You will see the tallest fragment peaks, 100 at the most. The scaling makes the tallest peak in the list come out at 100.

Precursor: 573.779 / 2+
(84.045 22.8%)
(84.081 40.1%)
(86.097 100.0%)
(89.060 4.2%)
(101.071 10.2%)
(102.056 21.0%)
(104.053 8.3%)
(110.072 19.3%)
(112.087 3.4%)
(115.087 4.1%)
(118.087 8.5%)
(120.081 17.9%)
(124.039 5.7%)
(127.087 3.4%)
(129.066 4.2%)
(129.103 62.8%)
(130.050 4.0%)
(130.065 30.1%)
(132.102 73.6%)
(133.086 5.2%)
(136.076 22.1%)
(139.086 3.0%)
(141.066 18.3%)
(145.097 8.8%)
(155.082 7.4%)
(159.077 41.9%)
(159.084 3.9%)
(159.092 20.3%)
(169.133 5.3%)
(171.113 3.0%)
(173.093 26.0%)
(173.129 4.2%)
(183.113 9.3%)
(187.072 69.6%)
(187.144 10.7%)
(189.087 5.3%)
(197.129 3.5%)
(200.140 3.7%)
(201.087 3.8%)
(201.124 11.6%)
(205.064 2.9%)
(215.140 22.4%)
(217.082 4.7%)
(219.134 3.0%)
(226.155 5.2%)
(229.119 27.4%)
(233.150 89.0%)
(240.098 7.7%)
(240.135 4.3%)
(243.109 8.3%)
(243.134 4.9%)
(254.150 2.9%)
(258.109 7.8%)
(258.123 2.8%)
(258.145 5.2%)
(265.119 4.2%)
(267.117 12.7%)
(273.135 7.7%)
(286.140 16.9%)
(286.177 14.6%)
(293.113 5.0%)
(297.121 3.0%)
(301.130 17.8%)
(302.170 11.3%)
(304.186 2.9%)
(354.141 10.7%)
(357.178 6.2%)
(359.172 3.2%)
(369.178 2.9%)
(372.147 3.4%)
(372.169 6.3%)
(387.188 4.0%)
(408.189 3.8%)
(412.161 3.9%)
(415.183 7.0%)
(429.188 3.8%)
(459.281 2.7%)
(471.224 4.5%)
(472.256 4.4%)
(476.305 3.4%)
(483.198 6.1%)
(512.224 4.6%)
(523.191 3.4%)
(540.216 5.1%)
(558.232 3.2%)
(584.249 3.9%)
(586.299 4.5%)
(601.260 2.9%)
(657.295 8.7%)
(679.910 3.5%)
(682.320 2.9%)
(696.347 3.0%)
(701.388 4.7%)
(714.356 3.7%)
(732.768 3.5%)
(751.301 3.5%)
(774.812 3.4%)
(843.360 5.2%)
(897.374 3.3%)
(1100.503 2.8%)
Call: GEVEQNWATL, probability 99%
Modified residues: none | Calculated mass: 1145.5353 Da | Bond coverage: 6 of 9 | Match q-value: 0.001 | Protein match: Nuclear respiratory factor 1 (NRF1, Q16656) | Residues: 354-363 | Organism: Homo sapiens | Precursor neutral mass: 1145.543 Da
Assigned peaks: 84.045: Imm-E-H2O, 86.097: Imm-L/I, 101.071: Imm-Q, 102.056: Imm-E, 132.102: y(1), 145.097: int AT-CO, 155.082: int AT-H2O, 159.077: a(2), 159.092: Imm-W, 173.093: int AT, 187.072: b(2), 201.124: int EV-CO, 215.140: y(2)-H2O, 229.119: int EV, 233.150: y(2), 240.098: int EQ-H2O, 243.109: int QN, 258.109: int EQ, 258.123: int WA, 258.145: a(3), 273.135: int NW-CO, 286.140: b(3), 286.177: y(3)-H2O, 301.130: int NW, 304.186: y(3), 357.178: int VEQ, 359.172: int WAT, 372.169: int NWA, 387.188: a(4), 415.183: b(4), 429.188: int QNW, 471.224: int VEQN, 472.256: y(4)-H2O, 558.232: int EQNW, 586.299: y(5)-H2O, 714.356: y(6)-H2O, 843.360: b(7), 897.374: b(8)-NH3

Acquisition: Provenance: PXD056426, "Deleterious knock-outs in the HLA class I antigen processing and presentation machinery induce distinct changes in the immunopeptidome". Taxonomy: Homo sapiens. The sample: strain: HAP1; material: cultured cells; extract: HLA class I immunopeptides (W6/32 immunoprecipitation). A protease was not used on the sample before the peptides were measured. Note that the data were acquired on Q Exactive HF with HCD fragmentation.